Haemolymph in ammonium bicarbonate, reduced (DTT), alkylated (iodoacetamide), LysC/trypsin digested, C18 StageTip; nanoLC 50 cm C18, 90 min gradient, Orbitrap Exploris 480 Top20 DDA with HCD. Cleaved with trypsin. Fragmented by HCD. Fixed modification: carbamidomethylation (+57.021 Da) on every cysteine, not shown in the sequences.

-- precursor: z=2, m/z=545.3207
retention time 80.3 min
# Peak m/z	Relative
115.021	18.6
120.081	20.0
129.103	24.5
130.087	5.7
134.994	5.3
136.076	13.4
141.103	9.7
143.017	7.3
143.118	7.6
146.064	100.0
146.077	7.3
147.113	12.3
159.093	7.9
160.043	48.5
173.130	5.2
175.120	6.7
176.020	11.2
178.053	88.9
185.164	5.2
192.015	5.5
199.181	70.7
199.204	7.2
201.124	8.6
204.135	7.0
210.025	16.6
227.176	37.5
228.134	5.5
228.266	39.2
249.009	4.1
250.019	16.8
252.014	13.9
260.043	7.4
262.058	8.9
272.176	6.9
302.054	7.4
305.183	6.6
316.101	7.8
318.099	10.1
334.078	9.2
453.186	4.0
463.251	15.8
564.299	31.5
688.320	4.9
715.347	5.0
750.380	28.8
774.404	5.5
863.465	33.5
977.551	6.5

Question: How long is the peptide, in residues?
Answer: It has 10 residues.

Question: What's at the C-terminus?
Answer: K, lysine.

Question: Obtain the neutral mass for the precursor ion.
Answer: Take the m/z, subtract 1.00728, multiply what remains by 2, and you get 1088.627 Da.

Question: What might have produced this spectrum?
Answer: ILLWTGTTGK (99%)

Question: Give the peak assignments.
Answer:
147.113 y1
204.135 y2
305.183 y3
463.251 y5
564.299 y6
750.380 y7
863.465 y8
227.176 b2
129.103 y1-H2O
130.087 y1-NH3
199.181 a2
159.093 immonium W

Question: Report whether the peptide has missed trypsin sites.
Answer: Missed cleavages: none.

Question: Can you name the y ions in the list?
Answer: y1, y2, y3, y5, y6, y7 and y8.